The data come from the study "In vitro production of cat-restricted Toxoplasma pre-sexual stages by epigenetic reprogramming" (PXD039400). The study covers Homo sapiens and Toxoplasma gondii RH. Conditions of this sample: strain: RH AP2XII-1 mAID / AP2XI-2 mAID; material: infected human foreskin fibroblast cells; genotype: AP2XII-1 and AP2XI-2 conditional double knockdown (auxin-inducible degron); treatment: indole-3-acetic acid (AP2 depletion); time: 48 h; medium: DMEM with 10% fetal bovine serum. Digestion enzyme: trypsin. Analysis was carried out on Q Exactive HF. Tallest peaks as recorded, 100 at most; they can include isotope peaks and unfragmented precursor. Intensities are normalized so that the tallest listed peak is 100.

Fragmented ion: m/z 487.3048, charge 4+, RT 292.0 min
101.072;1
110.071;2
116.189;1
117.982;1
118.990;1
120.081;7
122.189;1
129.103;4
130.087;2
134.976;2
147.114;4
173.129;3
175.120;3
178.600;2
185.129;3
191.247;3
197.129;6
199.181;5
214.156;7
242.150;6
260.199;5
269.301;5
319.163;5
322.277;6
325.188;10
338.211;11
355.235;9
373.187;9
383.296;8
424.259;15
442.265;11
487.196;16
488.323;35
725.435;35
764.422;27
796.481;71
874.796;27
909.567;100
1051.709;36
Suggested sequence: LGATVQLIQLLAALHTRK - 90%
Modified residues: none | Calculated mass: 1945.1837 Da | Precursor error: +3.3 ppm | Intensity explained: 55%
Fragment matches: 147.11 (y1 +K); 725.44 (y6); 909.57 (y8 +LA); 242.15 (b3 +LGA); 442.27 (b5 +TV); 796.48 (b8 +QLI); 129.10 (y1-H2O); 130.09 (y1-NH3); 325.19 (b4-H2O); 424.26 (b5-H2O); 214.16 (a3); 185.13 (int LA); 355.24 (int QLI); 101.07 (imm Q); 110.07 (imm H)